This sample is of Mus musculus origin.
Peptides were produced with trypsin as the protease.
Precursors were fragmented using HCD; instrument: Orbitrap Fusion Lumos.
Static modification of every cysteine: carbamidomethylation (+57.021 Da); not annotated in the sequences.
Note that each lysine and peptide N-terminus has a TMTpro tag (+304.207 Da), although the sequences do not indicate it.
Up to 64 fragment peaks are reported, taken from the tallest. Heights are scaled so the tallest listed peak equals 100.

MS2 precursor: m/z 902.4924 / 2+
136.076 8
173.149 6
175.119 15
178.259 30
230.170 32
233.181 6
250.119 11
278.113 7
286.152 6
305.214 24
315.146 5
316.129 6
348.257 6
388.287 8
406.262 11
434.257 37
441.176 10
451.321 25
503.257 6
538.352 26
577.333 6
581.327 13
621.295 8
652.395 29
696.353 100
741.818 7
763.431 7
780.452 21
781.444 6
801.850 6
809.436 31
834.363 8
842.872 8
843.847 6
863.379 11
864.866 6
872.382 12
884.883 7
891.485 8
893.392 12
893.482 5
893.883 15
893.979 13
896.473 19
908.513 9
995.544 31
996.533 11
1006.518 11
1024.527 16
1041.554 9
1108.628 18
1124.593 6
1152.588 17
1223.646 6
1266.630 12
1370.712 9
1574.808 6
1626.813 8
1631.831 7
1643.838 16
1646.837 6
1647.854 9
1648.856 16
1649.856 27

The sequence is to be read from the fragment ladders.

The precursor m/z of 902.4924 at charge 2+ translates to a neutral mass of 1802.970 Da.

y series, C-terminal residue first, counted from water plus a proton (19.018):
y1 451.321: +432.303 = K(+304.21)
y2 538.352: +87.031 = S
y3 652.395: +114.043 = N
y4 780.452: +128.057 = Q
y5 908.513: +128.061 = Q
y6 995.544: +87.031 = S
y7 1108.628: +113.084 = L/I
y8 1223.646: +115.018 = D
y9 1370.712: +147.066 = F
Subtracting the last y ion from MH+: 433.27 = E with the terminal +304.21

b-ion series, N-terminus onward, starting at 1.007 (a proton):
b1 434.257: +433.250 = E with the terminal +304.21
b2 581.327: +147.070 = F
b3 696.353: +115.026 = D
b4 809.436: +113.083 = L/I
b5 896.473: +87.037 = S
b6 1024.527: +128.054 = Q
b7 1152.588: +128.061 = Q
b8 1266.630: +114.042 = N
The gap from the last b ion to the whole peptide (MH+, less water) is 519.34, which corresponds to possibly K(+304.21) + S

Spectrum assigned to EFDISQQNSK (calc. 1802.966 Da). These steps cannot tell L from I.

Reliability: near certain
Marked peaks:
- 696.353: b3
- 434.257: b1
- 995.544: y6
- 809.436: b4
- 652.395: y3
- 538.352: y2
- 451.321: y1
- 305.214: cleaved tag
- 780.452: y4
- 896.473: b5
- 1108.628: y7
- 1152.588: b7
- 1024.527: b6
- 581.327: b2
- 893.979: precursor-NH3^2
- 1266.630: b8
- 1006.518: b6-H2O
- 406.262: a1
- 996.533: a6
- 908.513: y5
- 1370.712: y9
- 891.485: y5-NH3
- 763.431: y4-NH3
- 781.444: a4
- 1124.593: a7
- 1223.646: y8
- 893.482: precursor-H2O^2